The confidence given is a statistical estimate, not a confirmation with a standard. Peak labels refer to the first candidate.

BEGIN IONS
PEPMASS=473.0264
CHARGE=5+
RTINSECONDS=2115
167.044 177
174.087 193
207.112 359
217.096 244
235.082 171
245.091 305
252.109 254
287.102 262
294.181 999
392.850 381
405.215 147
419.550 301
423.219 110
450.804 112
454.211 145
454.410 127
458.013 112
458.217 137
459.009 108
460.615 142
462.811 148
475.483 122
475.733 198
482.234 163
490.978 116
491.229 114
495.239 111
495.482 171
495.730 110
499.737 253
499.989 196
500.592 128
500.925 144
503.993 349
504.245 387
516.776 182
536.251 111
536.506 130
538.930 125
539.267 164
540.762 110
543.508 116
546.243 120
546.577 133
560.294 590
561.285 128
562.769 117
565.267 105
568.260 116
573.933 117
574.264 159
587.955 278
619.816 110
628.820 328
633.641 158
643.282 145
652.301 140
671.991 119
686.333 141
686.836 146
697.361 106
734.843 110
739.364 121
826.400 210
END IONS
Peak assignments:
y2 +FK	294.181
y3 +E	423.219
y9²⁺	516.776
y10²⁺ +S	560.294
y11²⁺ +H	628.820
y11³⁺	419.550
y12²⁺ +D	686.333
y13³⁺ +K	500.592
y14³⁺ +D	538.930
y15³⁺ +F	587.955
y16³⁺ +H	633.641
b8²⁺	495.730
y3-H2O	405.215
y11-H2O²⁺	619.816
a2	174.087
int. FNHF	546.243
y13³⁺ iso1	500.925
y14³⁺ iso1	539.267
y12²⁺ iso1	686.836
Peptide candidates: {"NSFNHFDKDHSGRLGPEEFK": "high, 99%"}
Modifications: none | Molecular formula: C104H149N31O33 | Calculated mass: 2360.0934 Da | Precursor error: +0.9 ppm | Intensity explained: 37% | Bond coverage: 10 of 19 | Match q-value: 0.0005 | Observed mass: 2360.096 Da | Order not fixed by the main ion series: N1-N4, G12-E17, F19-K20

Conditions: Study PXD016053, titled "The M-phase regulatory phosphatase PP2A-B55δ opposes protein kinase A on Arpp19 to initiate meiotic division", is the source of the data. Species of origin: Xenopus laevis. Peptides were generated by digestion with trypsin. Instrument of acquisition: Q Exactive Plus.